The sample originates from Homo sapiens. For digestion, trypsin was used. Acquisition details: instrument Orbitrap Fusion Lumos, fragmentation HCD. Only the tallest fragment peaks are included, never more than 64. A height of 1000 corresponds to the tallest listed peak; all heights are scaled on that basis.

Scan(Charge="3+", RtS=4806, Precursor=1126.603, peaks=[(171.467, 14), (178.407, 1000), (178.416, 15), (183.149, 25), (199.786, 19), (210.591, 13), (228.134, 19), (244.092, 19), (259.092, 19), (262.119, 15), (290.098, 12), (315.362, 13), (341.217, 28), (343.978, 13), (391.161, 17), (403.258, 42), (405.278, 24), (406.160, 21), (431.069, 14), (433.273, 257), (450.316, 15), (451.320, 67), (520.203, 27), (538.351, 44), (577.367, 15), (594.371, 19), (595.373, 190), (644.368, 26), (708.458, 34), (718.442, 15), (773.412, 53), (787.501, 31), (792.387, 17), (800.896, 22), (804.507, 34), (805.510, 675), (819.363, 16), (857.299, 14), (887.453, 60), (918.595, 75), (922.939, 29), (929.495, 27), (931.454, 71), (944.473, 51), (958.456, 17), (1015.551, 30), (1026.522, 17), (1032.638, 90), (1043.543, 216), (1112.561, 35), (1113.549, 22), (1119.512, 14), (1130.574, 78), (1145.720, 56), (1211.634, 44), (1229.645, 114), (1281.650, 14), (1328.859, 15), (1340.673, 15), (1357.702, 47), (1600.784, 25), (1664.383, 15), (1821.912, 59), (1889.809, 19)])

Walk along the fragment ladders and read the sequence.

Since the precursor at m/z 1126.603 has charge 3+, its neutral mass is 3376.787 Da.

We read the y series from the C-terminus, starting from water plus a proton (19.018):
y1 451.320: +432.302 = K(+304.21)
y2 538.351: +87.031 = S
y3 595.373: +57.022 = G
y4 708.458: +113.085 = L/I
y5 805.510: +97.052 = P
y6 918.595: +113.085 = L/I
y7 1032.638: +114.043 = N
y8 1145.720: +113.082 = L/I
End of the y ladder to MH+: 2232.07 = a stretch of undetermined residues

With a proton (1.007) as the starting point, the b ladder from the N-terminus reads:
b1 433.273: +432.266 = Q with the terminal +304.21
b3 644.368: +211.095 = possibly N + P (order not shown)
b4 773.412: +129.044 = E
b5 887.453: +114.041 = N
b6 944.473: +57.020 = G
b7 1043.543: +99.070 = V
b8 1130.574: +87.031 = S
b9 1229.645: +99.071 = V
b10 1357.702: +128.057 = Q
b12 1600.784: +243.082 = possibly D + Q, or E + N, or G + W (order not shown)

Given the precursor mass, the b ion at 1600.784 and the y ion at 1145.720 break bonds that are 632.30 apart: a stretch of undetermined residues

Sequence with mass gaps: (+304.21)-Q(211.095 Da)ENGVSVQ(243.082 Da)(632.30 Da)LNLPLGSK(+304.21). Mass does not tell L from I, so L stands for either.

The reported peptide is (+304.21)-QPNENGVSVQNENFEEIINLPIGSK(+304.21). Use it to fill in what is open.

PN weighs 211.096, for the gap of 211.095.
NE weighs 243.086, for the gap of 243.082.
NFEEI weighs 632.281, for the gap of 632.30.
The whole peptide comes to 3376.776 Da, against 3376.787 measured.

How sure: confident, 99%
Ions assigned: y1 451.320; y2 538.351; y3 595.373; y4 708.458; y5 805.510; y5 2+ 403.258; y6 918.595; y7 1032.638; y8 1145.720; b1 433.273; b3 644.368; b4 773.412; b5 887.453; b6 944.473; b7 1043.543; b8 1130.574; b9 1229.645; b10 1357.702; b12 1600.784; y3-H2O 577.367; y5-H2O 787.501; b7-NH3 1026.522; b8-H2O 1112.561; b8-NH3 1113.549; b9-H2O 1211.634; b10-NH3 1340.673; a1 405.278; a7 1015.551; internal VQ 228.134; internal NE 244.092; internal EE 259.092; internal NF 262.119; internal IIN 341.217; internal ENF 391.161; internal FEE 406.160; internal ENFE 520.203